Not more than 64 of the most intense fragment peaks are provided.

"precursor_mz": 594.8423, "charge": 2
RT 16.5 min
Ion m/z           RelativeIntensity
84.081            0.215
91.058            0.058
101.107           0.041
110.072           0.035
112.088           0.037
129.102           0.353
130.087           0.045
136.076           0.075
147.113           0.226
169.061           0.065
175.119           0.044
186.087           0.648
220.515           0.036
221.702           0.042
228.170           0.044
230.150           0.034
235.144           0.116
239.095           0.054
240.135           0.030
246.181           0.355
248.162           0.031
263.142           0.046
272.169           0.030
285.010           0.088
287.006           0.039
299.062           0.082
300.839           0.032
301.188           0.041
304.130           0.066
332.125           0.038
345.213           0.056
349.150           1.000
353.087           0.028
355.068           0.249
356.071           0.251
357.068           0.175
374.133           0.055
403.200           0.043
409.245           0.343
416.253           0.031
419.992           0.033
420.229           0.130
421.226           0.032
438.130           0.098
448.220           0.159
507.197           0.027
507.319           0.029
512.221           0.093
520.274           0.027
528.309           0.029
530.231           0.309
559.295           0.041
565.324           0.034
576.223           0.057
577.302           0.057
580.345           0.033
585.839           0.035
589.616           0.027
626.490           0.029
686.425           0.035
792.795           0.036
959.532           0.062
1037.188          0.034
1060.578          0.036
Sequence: KTAMAAAKAPTK [fairly high]
Modifications: none | Cleavages seen: 8 of 11 | Source protein: Large ribosomal subunit protein eL24 (RPL24, P83731) | Location: 124-135 | Taxon: Homo sapiens | Observed mass: 1187.670 Da | Residues whose order the peaks leave open: M4-A5, A6-K8
Fragment annotation: [(84.081, "imm(K-NH3)"), (101.107, "a1"), (129.102, "y1-H2O"), (130.087, "y1-NH3"), (147.113, "y1"), (230.150, "b2"), (248.162, "y2"), (301.188, "b3"), (345.213, "y3"), (416.253, "y4"), (585.839, "parent-H2O²⁺"), (686.425, "y7"), (959.532, "y10"), (1060.578, "y11")]

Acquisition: Sample: Homo sapiens. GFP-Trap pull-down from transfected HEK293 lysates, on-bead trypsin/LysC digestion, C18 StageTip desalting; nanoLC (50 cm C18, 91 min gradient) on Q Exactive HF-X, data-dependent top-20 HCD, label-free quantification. Conditions of this sample: strain: HEK293; material: cell lysate; extract: GFP-Trap affinity pull-down. Digestion of the proteins employed trypsin. These are HCD spectra acquired on Q Exactive HF-X.